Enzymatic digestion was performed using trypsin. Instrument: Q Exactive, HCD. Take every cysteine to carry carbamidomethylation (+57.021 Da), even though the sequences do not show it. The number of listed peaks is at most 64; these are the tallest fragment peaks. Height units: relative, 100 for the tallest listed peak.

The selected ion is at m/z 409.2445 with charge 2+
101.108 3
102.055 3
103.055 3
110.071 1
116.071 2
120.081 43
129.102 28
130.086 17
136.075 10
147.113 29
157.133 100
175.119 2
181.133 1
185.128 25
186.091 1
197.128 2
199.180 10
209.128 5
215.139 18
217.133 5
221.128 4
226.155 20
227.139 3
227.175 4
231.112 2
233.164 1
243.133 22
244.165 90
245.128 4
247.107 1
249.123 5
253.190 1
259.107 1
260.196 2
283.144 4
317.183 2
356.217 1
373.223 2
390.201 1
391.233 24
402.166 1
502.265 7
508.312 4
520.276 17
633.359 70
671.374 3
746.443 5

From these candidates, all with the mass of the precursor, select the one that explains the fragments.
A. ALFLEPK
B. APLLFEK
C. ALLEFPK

C fits best. Matches (b and y ions) = 7 for A, 3 for B and 9 for C.

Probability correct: 0.99
Peak assignments: a2 at 157.133, y2 at 244.165, y5 at 633.359, imm F at 120.081, y1 at 147.113, y1-H2O at 129.102, b2 at 185.128, y3 at 391.233, int. LE at 243.133, y2-H2O at 226.155, int. LE-CO at 215.139, y1-NH3 at 130.086, y4 at 520.276, int. LL-CO at 199.180, y4-H2O at 502.265, y6 at 746.443, int. FP-CO at 217.133, int. LL at 227.175, int. FP at 245.128, imm E at 102.055, imm K at 101.108, y2-NH3 at 227.139, b6 at 671.374, y3-H2O at 373.223, y5++ at 317.183, int. LEF at 390.201, int. LLE at 356.217